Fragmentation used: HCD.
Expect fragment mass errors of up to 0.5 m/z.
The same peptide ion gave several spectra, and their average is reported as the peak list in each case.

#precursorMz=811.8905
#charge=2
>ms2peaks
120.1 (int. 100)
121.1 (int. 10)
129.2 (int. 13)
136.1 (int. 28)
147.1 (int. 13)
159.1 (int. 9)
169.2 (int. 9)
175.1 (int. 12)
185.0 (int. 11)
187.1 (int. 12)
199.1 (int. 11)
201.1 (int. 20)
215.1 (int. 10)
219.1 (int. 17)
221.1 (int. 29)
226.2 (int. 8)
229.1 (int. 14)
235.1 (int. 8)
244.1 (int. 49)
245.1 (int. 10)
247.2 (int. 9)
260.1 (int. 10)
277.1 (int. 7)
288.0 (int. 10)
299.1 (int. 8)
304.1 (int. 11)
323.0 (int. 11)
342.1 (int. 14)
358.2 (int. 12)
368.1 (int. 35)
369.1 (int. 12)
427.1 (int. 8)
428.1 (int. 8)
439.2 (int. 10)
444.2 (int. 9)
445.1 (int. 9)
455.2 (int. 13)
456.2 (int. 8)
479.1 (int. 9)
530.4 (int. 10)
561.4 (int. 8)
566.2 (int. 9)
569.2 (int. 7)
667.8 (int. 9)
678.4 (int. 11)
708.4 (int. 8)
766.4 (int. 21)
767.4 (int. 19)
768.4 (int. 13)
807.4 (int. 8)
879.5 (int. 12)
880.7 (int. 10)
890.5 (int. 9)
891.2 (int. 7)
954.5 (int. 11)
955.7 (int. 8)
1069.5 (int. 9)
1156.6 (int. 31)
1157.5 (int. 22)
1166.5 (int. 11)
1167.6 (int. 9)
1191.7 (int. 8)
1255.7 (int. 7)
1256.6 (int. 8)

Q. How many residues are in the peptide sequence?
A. The peptide has 14 residues.

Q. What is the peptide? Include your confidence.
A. YGFVSDFESFSIPK
Conf.: 0.99

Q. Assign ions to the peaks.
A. 120.1 (immonium F); 129.2 (y1-H2O); 147.1 (y1); 221.1 (b2); 226.2 (y2-H2O); 244.1 (y2); 368.1 (b3); 369.1 (b3 iso1); 439.2 (a4); 444.2 (y4); 678.4 (y6); 807.4 (y7); 954.5 (y8); 955.7 (y8 iso1); 1069.5 (y9); 1156.6 (y10); 1157.5 (y10 iso1); 1255.7 (y11)

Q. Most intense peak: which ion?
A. The signal at m/z 120.1 corresponds to immonium F, namely the immonium ion of phenylalanine.

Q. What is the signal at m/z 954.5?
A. The peak at m/z 954.5 is y8: the last 8 residues (FESFSIPK), charge 1+.